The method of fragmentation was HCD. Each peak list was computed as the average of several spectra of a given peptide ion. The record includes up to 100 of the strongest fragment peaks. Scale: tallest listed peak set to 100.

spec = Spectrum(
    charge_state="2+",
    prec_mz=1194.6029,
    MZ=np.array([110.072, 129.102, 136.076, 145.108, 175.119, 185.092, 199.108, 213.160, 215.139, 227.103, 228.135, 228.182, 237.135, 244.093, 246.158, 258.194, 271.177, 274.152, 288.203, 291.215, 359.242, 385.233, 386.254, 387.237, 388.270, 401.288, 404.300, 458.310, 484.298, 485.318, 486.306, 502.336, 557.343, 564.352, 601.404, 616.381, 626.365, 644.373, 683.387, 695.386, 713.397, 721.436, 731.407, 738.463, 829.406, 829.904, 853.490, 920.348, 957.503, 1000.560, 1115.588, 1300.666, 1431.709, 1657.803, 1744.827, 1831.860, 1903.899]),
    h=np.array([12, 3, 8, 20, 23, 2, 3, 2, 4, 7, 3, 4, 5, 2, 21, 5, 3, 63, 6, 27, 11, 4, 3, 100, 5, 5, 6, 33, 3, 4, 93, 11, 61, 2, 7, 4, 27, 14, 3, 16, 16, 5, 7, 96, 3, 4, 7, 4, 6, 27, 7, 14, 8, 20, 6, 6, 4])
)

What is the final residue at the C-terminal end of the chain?
It is arginine (R).

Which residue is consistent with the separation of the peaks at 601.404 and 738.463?
Gap of 137.059 observed, consistent with residue mass 137.059 for histidine (H).

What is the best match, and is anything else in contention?
[+144.1021]-ELVASSPEMGQDFDHVTLLR - confident, 99%

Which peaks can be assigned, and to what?
110.072: immonium H
145.108: cleaved tag
175.119: y1+
185.092: internal SP
199.108: internal PE-CO
213.160: internal LV
215.139: internal TL
227.103: internal PE
237.135: internal HV
244.093: internal QD
246.158: a1+
271.177: y2-NH3+
274.152: b1+
288.203: y2+
359.242: a2+
387.237: b2+
401.288: y3+
458.310: a3+
486.306: b3+
502.336: y4+
557.343: b4+
601.404: y5+
616.381: a5+
626.365: b5-H2O+
644.373: b5+
713.397: b6-H2O+
721.436: y6-NH3+
731.407: b6+
738.463: y6+
829.406: y14++
829.904: y14++ iso1
853.490: y7+
957.503: b8+
1000.560: y8+
1115.588: y9+
1300.666: y11+
1431.709: y12+
1657.803: y14+
1744.827: y15+
1831.860: y16+

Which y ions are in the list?
y1, y2, y3, y4, y5, y6, y7, y8, y9, y11, y12, y14, y15 and y16.